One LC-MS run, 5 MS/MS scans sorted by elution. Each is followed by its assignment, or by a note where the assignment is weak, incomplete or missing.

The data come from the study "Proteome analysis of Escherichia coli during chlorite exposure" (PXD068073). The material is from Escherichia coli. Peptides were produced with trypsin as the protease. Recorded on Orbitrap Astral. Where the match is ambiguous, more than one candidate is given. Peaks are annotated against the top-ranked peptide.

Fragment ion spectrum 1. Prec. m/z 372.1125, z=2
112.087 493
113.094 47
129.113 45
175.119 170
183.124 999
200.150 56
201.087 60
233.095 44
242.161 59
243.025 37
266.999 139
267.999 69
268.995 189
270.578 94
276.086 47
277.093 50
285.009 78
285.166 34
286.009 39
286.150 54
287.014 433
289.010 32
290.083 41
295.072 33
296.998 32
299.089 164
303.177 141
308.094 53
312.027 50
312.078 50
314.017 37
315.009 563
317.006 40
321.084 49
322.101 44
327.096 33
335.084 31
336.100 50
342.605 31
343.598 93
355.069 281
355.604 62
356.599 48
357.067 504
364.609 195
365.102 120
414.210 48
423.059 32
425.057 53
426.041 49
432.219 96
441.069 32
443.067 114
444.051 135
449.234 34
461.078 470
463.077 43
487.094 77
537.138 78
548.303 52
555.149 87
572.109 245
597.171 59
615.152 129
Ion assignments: none made
Hits: no reliable match

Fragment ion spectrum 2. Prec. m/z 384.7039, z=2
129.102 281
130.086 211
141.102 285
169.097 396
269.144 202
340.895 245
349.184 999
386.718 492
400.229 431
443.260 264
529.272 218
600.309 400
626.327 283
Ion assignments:
- 400.229: y3
- 529.272: y4
- 600.309: y5
- 349.184: y6(2+)
- 169.097: b2
- 141.102: a2
Hits: {"APAEPQR": "99%"}

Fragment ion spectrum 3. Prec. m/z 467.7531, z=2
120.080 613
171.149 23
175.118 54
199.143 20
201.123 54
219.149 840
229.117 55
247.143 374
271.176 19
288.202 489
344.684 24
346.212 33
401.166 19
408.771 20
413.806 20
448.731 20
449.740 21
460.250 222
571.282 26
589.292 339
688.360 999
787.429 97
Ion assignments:
- 175.118: y1
- 288.202: y2
- 460.250: y4
- 589.292: y5
- 688.360: y6
- 344.684: y6(2+)
- 787.429: y7
- 247.143: b2
- 346.212: b3
- 271.176: y2-NH3
- 571.282: y5-H2O
- 219.149: a2
- 171.149: int. VV-CO
- 199.143: int. VV
- 201.123: int. VE-CO
- 229.117: int. VE
- 401.166: int. VEGD
- 120.080: imm F
Hits: {"FVVEGDLR": "99%"}

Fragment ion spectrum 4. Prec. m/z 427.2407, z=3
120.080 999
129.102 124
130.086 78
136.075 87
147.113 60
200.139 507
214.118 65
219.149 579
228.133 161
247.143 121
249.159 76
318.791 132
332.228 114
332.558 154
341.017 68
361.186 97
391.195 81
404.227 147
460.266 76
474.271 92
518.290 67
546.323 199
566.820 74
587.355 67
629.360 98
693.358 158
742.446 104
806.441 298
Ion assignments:
- 147.113: y1
- 332.228: y3
- 546.323: y5
- 693.358: y6
- 806.441: y7
- 460.266: y8(2+)
- 566.820: y10(2+)
- 247.143: b2
- 361.186: b3
- 474.271: b4
- 587.355: b5
- 129.102: y1-H2O
- 130.086: y1-NH3
- 629.360: y6-CH4SO
- 742.446: y7-CH4SO
- 219.149: a2
- 200.139: int. NI-CO
- 214.118: int. VN
- 228.133: int. NI
- 120.080: imm F
Hits: {"FVNILM[Oxidation]VDGKK": "99%"}

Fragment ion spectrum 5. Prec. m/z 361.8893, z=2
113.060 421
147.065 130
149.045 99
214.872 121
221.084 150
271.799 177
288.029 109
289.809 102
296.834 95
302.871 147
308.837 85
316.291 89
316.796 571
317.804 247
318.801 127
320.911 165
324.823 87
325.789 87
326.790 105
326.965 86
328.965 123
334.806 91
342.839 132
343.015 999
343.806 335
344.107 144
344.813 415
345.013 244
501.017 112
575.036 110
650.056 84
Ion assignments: none made
Hits: no peptide assigned